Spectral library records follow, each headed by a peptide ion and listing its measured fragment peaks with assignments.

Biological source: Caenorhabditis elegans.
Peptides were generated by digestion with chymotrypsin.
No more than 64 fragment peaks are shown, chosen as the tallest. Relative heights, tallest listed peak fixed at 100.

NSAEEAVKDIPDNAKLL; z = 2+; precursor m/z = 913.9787
174.088  21 <a2+>
200.140  15 <int(AK)>
201.087  16 <int(AE)>
202.082  64 <b2+>
213.087  14 <int(PD)>
216.135  9
255.109  13 <b3-H2O+>
259.093  13 <int(EE)>
273.120  44 <b3+>
327.131  44 <int(PDN)>
330.130  31 <int(AEE)>
357.213  10 <int(KDI)>
370.173  10
373.282  27 <y3+>
384.151  10 <b4-H2O+>
398.168  54 <int(PDNA)>
401.167  10 <int(AEEA)>
402.162  31 <b4+>
427.267  10 <int(NAKL)>
440.252  11
458.263  19
488.201  10
509.237  36
513.195  10 <b5-H2O+>
526.264  56 <int(PDNAK)>
527.319  10
531.206  27 <b5+>
557.223  10
584.233  11 <b6-H2O+>
602.243  54 <b6+>
621.337  29
639.348  44 <int(PDNAKL)>
656.363  13 <y6-NH3+>
701.312  29 <b7+>
743.358  12
752.433  12 <y7-H2O+>
754.375  30
770.443  45 <y7+>
853.446  16
856.445  13
867.458  19
882.469  20
883.528  15 <y8+>
926.421  15 <b9-H2O+>
944.433  100 <b9+>
977.544  19
981.541  12
995.555  10
998.554  10 <y9+>
1029.524  19 <a10+>
1040.489  14 <b10-NH3+>
1052.574  11
1057.519  94 <b10+>
1076.607  10
1126.649  31 <y10+>
1225.716  17 <y11+>
1269.599  21 <b12+>
1296.754  16 <y12+>
1310.659  11
1383.640  12 <b13+>
1454.681  33 <b14+>
1471.710  12
1677.858  13 <b16-H2O+>
1695.860  17 <b16+>
Chance of being right: 99%

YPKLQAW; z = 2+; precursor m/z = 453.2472
110.071  3
119.049  4
120.081  6
129.102  13
130.065  4
136.076  100 <immonium Y>
146.060  4
156.077  3
159.092  24 <immonium W>
173.129  2
187.087  3 <y1-H2O+>
187.144  2
188.071  91
200.103  4 <int(QA)>
205.097  42 <y1+>
224.176  3
226.155  22 <int(PK)>
230.129  2
233.128  9 <a2+>
242.150  15 <int(LQ)>
242.186  3 <int(KL)>
247.160  4
252.171  5
261.124  6 <b2+>
270.181  3
276.134  14 <y2+>
313.187  11 <int(LQA)>
321.228  5
323.143  3
339.239  10 <int(PKL)>
340.200  3
356.266  3
370.245  3 <int(KLQ)>
371.208  3 <b3-H2O+>
386.182  5 <y3-H2O+>
389.219  5 <b3+>
396.260  2
398.241  4
424.257  2
439.304  2
441.283  6 <int(KLQA)>
450.272  5
460.256  4
467.298  6 <int(PKLQ)>
469.278  5
484.292  4 <b4-H2O+>
493.313  5
500.251  8 <y4-NH3+>
502.303  6 <b4+>
510.340  8
517.279  2 <y4+>
519.331  3
521.309  7
538.335  16 <int(PKLQA)>
571.288  5
628.347  3 <y5-NH3+>
630.362  4 <b5+>
645.372  10 <y5+>
674.365  2
701.399  8 <b6+>
725.400  8 <y6-NH3+>
742.425  22 <y6+>
745.440  3
791.443  3
Chance of being right: 99%

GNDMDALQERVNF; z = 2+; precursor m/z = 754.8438
129.102  6
155.045  8 <b2-NH3+>
166.086  12 <y1+>
172.072  26 <b2+>
185.128  4 <int(AL)>
187.072  4 <int(DA)>
198.088  5
207.113  4
214.118  5 <int(VN)>
219.080  11
230.077  6 <int(ND)>
242.150  5 <int(LQ)>
246.076  8
252.062  6
258.109  4 <int(QE)>
263.103  8 <y2-NH3+>
269.088  6 <b3-H2O+>
270.072  17 <b3-NH3+>
270.145  6
277.119  5
280.129  7 <y2+>
287.099  67 <b3+>
307.103  4
313.115  4
318.112  5 <int(MDA)>
325.115  24
342.141  7
362.102  9 <int(DMD)>
380.156  4
397.184  4
422.131  5
433.138  5 <int(DMDA)>
498.129  6
511.180  6
515.156  4 <b5-H2O+>
517.274  4
535.299  26 <y4+>
569.168  4
587.178  5 <b6-NH3+>
598.331  5
604.205  4 <b6+>
627.321  6
645.332  7
664.342  42 <y5+>
669.405  4
713.358  5
741.392  5
758.417  4
774.389  7 <y6-H2O+>
792.401  84 <y6+>
812.429  8
829.453  6
870.446  4
905.485  74 <y7+>
926.469  5
944.482  8
959.501  5 <y8-NH3+>
976.523  83 <y8+>
1074.524  10 <y9-NH3+>
1091.549  100 <y9+>
1130.490  15 <b10+>
1201.562  12
1222.591  33 <y10+>
1337.617  12 <y11+>
Chance of being right: 99%

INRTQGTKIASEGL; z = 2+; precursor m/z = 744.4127
129.102  32
132.102  9 <y1+>
159.076  12 <int(GT)>
171.113  6 <y2-H2O+>
185.129  6 <int(IA)>
189.087  14 <int(SE-CO)>
189.123  23 <y2+>
199.071  6 <int(SE-H2O)>
217.082  31 <int(SE)>
228.134  5 <b2+>
254.150  10
256.093  5 <int(SEG-H2O)>
270.109  16 <int(ASE-H2O)>
274.104  16 <int(SEG)>
288.119  7 <int(ASE)>
300.155  16 <y3-H2O+>
318.166  5 <y3+>
345.140  6 <int(ASEG)>
384.236  13 <b3+>
387.188  10 <y4-H2O+>
405.199  6 <y4+>
450.256  18 <b8++>
468.259  5 <b4-NH3+>
476.236  5 <y5+>
484.292  5
493.773  5
571.836  6
613.342  34 <b5+>
636.358  6
641.350  6 <b12-H2O++>
670.364  20 <b6+>
717.414  6 <y7+>
721.411  6
727.390  13
736.374  5
753.401  29 <b7-H2O+>
770.427  15
771.412  75 <b7+>
786.422  8
788.438  86
855.481  7
881.498  16 <b8-H2O+>
899.506  100 <b8+>
952.533  9
969.562  11
970.543  10
983.534  5
984.596  74 <a9+>
994.581  78 <b9-H2O+>
1012.591  97 <b9+>
1055.633  40 <a10+>
1057.577  7
1083.628  66 <b10+>
1097.572  5
1125.641  5
1142.663  6 <a11+>
1152.651  9 <b11-H2O+>
1169.691  6
1170.657  7 <b11+>
1186.621  6
1299.704  16 <b12+>
1356.725  13 <b13+>
1374.734  29 <y13+>
1469.808  18
Chance of being right: 99%

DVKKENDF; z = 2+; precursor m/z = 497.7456
110.071  3
120.081  34 <immonium F>
127.087  5
129.102  48
136.076  2
142.087  5
156.077  2
166.087  28 <y1+>
169.097  5
173.129  2
187.108  100 <a2+>
205.100  2
215.103  7 <b2+>
221.093  2
222.161  2
226.083  2
228.171  2 <int(VK)>
230.078  4 <int(ND)>
235.108  4
240.135  5
240.171  2
246.077  4
257.198  8 <int(KK)>
263.104  2 <y2-H2O+>
281.114  10 <y2+>
341.110  3
354.175  2
356.266  2 <int(VKK)>
368.230  2 <int(KKE-H2O)>
372.188  3 <int(KEN)>
386.241  3 <int(KKE)>
406.695  3 <b7-NH3++>
443.156  2
453.283  2 <b4-H2O+>
465.246  2
469.205  2
471.294  3 <b4+>
483.258  5
487.216  8 <int(KEND)>
500.284  3 <int(KKEN)>
505.227  2
543.327  2
580.274  5
582.326  3 <b5-H2O+>
598.286  12
600.337  6 <b5+>
615.311  17
633.321  6
635.270  4 <y5-NH3+>
642.395  3
652.295  18 <y5+>
697.352  7 <b6-NH3+>
714.380  12 <b6+>
732.392  6
757.422  3
762.379  3 <y6-H2O+>
763.366  12 <y6-NH3+>
780.391  32 <y6+>
829.406  7 <b7+>
833.454  3
847.418  7
879.460  10 <y7+>
948.481  2
977.461  3
Chance of being right: 99%

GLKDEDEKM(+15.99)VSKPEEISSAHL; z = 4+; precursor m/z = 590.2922
156.077  14
166.086  22
171.113  12 <b2+>
173.129  10
187.107  14
188.071  10
199.108  13 <b4-NH3++>
215.103  12
215.139  13
217.082  12
226.119  18
229.155  17
240.134  25
243.134  9
245.077  31
247.111  9
251.150  14 <y2-H2O+>
263.141  16 <b5-H2O++>
267.116  13
269.161  46 <y2+>
322.151  11
329.129  13
356.145  16 <int(PEE)>
408.691  9
414.236  10 <b4+>
419.694  14
427.230  9 <y4+>
488.200  12 <int(KDED)>
514.262  39 <y5+>
525.261  9
540.623  10
543.279  10 <b5+>
573.323  24
574.294  10 <precursor-CH4SO++++>
606.298  10
617.242  12
627.347  21 <y6+>
648.843  11 <y12++>
658.306  34 <b6+>
666.325  9
674.672  10
687.659  10
688.319  25
688.850  12
690.367  15
702.347  10
713.349  25
720.342  9
756.389  20 <y7+>
760.922  10
772.032  18
789.384  11
799.350  35
885.432  13 <y8+>
897.333  11
951.468  13
952.446  21
982.486  100 <y9+>
1070.512  24
1288.645  15
1922.933  19
1939.958  35
2154.057  63
2172.070  54
Chance of being right: 99%